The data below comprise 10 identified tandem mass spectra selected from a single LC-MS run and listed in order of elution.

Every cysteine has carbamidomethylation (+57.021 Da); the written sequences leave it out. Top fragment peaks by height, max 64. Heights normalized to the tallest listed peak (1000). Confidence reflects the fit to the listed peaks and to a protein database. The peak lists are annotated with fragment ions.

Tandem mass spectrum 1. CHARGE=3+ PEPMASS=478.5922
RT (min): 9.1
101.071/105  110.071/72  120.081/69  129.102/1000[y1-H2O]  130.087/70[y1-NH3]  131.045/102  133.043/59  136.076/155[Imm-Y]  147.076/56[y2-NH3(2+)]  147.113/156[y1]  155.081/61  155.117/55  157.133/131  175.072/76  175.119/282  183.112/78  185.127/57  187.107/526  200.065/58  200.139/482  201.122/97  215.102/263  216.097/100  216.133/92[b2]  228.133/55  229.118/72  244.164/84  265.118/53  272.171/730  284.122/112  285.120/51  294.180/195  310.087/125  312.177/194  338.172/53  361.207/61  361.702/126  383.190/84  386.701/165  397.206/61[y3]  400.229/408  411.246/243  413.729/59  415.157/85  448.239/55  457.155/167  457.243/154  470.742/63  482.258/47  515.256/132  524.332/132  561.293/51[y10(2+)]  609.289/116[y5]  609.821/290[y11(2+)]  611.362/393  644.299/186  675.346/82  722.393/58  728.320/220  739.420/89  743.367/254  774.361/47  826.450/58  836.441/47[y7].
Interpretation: SKPGEVVKPDSYK (high)

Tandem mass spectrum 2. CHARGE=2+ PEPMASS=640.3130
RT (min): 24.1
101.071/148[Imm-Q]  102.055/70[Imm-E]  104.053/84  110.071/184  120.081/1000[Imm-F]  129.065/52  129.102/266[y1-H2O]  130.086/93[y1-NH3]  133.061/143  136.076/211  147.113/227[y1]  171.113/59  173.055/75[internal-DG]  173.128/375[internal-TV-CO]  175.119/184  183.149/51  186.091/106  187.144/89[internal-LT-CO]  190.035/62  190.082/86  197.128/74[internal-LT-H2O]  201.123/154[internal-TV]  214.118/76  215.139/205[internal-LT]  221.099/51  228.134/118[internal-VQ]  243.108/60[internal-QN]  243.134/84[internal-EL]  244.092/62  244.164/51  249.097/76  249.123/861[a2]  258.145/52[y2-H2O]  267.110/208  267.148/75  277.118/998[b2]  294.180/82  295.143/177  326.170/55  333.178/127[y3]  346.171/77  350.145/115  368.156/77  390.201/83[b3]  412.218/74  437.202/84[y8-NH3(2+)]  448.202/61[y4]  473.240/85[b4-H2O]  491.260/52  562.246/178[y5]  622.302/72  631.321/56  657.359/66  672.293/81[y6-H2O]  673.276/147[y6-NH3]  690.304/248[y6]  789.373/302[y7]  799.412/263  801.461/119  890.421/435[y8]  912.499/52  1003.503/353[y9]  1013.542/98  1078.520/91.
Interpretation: FELTVQNDGEK (very high)
Likely interfering peptide: EHTLPIMGPER, 2+, precursor 640.33. Ions: y1 175.119, b2 267.110, b3 368.156, y7 799.412, y8 912.499, y9 1013.542

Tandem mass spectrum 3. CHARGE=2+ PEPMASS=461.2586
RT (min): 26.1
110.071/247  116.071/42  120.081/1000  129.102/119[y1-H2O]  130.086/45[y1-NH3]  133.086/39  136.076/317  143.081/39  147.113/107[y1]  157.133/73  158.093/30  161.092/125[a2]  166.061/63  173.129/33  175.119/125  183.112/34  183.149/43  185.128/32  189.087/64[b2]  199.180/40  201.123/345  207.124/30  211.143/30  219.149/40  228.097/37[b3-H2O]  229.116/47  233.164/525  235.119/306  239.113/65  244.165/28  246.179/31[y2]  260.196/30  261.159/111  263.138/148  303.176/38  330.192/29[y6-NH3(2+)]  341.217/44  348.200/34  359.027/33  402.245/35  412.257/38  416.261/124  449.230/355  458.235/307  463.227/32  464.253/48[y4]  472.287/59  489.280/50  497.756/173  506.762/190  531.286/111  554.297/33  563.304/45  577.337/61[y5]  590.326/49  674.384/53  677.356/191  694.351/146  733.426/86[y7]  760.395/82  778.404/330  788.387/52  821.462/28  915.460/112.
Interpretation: TSGVLSMVK (high)

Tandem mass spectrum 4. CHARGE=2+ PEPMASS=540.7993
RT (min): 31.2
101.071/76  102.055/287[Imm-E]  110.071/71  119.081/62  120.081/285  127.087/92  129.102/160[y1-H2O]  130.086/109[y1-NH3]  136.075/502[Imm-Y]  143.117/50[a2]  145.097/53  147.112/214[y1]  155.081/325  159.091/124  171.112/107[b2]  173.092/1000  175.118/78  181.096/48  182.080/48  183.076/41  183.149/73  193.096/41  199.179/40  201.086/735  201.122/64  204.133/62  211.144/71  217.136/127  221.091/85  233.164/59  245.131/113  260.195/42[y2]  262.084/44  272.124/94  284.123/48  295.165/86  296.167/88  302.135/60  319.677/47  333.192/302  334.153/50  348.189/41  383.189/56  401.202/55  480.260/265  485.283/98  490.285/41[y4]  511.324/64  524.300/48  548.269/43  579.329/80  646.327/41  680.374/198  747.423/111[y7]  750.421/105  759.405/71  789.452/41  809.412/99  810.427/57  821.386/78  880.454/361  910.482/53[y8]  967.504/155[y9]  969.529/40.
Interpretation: IGYGSITELK (very high)

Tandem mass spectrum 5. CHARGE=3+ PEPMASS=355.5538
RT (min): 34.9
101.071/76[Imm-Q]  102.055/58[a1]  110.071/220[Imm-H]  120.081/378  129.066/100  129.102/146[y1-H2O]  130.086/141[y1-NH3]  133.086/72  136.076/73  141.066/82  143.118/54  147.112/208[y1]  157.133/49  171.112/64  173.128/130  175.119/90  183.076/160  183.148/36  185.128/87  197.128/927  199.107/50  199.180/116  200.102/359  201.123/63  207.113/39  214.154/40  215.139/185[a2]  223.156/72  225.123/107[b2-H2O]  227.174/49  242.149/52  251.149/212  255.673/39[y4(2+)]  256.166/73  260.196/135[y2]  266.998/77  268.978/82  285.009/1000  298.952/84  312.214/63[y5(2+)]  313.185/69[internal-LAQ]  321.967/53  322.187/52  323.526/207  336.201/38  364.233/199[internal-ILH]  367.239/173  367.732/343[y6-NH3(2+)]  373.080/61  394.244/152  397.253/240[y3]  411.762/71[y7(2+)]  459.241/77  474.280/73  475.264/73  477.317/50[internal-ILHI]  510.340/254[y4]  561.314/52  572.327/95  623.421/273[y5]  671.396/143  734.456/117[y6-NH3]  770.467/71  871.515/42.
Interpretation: ELAQILHIK (very high)
Likely interfering peptide: VPTVVLHFR, 3+, precursor 356.55. Ions: y1 175.119, b2 197.128, y2 322.187, y3 459.241, y4 572.327, y5 671.396, y6 770.467, y7 871.515

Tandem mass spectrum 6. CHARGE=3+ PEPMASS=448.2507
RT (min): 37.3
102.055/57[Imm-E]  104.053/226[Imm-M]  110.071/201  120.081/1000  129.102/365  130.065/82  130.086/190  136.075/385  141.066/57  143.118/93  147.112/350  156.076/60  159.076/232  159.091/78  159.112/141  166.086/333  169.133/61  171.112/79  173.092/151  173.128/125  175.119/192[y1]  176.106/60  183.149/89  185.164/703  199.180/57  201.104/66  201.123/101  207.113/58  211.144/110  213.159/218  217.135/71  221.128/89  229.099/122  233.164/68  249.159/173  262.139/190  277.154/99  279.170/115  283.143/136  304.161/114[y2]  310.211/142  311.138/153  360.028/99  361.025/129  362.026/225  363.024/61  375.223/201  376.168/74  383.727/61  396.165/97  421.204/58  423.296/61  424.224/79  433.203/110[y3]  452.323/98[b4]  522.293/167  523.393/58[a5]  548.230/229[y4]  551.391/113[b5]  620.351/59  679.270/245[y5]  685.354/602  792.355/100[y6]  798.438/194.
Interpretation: KLPIVLMDEER (high)

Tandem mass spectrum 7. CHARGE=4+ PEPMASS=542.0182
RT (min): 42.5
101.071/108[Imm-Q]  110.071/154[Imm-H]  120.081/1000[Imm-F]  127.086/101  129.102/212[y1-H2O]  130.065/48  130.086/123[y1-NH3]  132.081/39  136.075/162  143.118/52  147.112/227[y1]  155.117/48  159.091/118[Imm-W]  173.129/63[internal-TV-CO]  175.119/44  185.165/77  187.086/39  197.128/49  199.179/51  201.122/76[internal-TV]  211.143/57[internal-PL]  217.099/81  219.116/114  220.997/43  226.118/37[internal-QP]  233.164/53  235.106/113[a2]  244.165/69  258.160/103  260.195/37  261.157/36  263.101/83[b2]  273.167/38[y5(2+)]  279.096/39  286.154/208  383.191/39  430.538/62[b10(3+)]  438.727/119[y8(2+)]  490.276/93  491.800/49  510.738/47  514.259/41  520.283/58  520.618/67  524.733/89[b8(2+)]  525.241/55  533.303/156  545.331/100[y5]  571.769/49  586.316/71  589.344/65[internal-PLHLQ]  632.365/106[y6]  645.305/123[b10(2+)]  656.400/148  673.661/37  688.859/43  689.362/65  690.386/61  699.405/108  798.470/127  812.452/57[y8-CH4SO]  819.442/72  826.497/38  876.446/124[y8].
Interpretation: FDWDHPLHLQPM(+15.99)SPTTVK (high)

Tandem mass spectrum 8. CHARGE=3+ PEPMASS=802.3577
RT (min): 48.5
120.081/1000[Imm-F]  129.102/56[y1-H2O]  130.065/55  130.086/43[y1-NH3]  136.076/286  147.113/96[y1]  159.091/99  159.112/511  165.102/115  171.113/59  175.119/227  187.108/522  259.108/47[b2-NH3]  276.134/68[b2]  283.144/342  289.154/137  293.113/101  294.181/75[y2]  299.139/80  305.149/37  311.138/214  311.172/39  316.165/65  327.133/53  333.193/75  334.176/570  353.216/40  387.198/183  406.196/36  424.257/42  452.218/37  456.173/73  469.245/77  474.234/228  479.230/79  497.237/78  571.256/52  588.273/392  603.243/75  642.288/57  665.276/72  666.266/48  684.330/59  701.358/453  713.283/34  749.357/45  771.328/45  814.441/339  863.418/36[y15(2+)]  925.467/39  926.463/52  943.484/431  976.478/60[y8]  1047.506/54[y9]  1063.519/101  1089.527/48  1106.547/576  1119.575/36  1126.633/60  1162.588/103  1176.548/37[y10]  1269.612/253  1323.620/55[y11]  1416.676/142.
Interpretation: FQDCETTTVFEATSEHLDFK (high)

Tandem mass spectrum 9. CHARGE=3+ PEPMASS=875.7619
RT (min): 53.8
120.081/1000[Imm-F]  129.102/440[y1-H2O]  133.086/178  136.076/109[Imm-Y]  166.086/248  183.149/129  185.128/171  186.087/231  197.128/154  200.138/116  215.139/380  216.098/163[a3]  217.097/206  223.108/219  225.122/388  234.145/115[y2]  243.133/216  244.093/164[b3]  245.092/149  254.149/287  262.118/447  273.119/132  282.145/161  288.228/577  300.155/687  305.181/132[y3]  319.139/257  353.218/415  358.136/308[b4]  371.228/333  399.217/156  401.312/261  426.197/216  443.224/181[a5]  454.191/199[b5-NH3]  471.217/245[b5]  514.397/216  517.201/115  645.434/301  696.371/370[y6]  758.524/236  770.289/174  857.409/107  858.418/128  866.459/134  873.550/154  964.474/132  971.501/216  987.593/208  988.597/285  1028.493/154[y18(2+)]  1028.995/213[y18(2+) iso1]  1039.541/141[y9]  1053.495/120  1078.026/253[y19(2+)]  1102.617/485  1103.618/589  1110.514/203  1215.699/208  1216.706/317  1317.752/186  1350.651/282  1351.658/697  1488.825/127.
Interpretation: GDANIVECAYVASHVTELPFFASK (high)

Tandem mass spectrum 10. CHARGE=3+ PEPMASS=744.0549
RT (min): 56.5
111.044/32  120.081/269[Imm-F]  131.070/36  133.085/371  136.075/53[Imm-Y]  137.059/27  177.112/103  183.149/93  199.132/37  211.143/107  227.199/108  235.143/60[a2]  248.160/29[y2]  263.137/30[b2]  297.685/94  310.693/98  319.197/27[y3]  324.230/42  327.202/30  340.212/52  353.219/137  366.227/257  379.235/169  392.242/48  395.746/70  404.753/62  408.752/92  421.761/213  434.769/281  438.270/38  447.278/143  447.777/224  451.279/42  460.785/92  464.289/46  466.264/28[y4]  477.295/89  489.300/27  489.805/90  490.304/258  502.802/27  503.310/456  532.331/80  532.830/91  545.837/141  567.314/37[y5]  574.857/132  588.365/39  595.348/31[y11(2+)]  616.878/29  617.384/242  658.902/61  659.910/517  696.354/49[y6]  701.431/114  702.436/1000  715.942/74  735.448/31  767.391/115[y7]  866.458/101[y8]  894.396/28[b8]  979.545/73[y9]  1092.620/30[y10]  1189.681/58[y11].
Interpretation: VYCDATIAFPLLVAETFATK (high)

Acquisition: Source organism: Arabidopsis thaliana. The sample: material: anthers; time: flower stage 12-15; genotype: QQS overexpression (35S:QQS-Flag); extract: anti-FLAG immunoprecipitation. Proteins were proteolysed with trypsin. Instrument: LTQ; fragmentation: HCD.